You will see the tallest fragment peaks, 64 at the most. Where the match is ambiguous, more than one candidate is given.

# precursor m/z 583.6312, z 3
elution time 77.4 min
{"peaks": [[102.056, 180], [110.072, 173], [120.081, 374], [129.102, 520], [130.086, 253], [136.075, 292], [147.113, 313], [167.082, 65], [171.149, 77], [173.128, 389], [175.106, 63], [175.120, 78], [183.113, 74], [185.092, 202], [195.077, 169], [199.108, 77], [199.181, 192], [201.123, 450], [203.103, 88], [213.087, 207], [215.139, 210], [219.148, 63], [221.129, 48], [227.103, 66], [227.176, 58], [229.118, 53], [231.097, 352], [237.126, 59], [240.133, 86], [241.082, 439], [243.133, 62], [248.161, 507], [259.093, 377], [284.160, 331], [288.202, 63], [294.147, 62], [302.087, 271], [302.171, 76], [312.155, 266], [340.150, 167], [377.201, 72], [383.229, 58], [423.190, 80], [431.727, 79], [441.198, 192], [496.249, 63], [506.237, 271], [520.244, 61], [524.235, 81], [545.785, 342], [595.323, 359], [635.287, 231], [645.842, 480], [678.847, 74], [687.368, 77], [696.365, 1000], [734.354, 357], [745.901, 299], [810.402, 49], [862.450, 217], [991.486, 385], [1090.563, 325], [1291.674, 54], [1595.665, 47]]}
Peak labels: 147.113 (y1 +K), 248.161 (y2 +T), 377.201 (y3 +E), 506.237 (y4 +E), 635.287 (y5 +E), 734.354 (y6 +V), 862.450 (y7 +K), 431.727 (y7(2+)), 991.486 (y8 +E), 496.249 (y8(2+)), 1090.563 (y9 +V), 545.785 (y9(2+)), 595.323 (y10(2+) +V), 645.842 (y11(2+) +T), 696.365 (y12(2+) +T), 745.901 (y13(2+) +V), 259.093 (b2 +EE), 129.102 (y1-H2O), 130.086 (y1-NH3), 687.368 (y12-H2O(2+)), 241.082 (b2-H2O), 340.150 (b3-H2O), 441.198 (b4-H2O), 102.056 (a1), 231.097 (a2), 173.128 (VT-CO internal), 175.106 (TT-CO internal), 183.113 (VT-H2O internal), 185.092 (TT-H2O internal), 201.123 (VT internal), 203.103 (TT internal), 229.118 (EV internal), 284.160 (VTT-H2O internal), 302.171 (VTT internal)
Peptide call: EEVTTVVEKVEEETK
Match confidence: very strong, 99%
Modifications: none
Molecular formula: C74H125N17O31
Calculated mass: 1747.8727 Da
Bond coverage: 13 of 14

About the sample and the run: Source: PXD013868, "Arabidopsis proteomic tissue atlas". The material is from Arabidopsis thaliana. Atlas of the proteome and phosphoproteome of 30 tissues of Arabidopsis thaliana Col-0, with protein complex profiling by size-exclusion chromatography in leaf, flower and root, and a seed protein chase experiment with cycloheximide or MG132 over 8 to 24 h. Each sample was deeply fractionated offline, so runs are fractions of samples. Sample details: strain: Columbia-0; genotype: wild type. Protease used: trypsin. The instrument in this experiment was Q Exactive HF; ions were fragmented by HCD.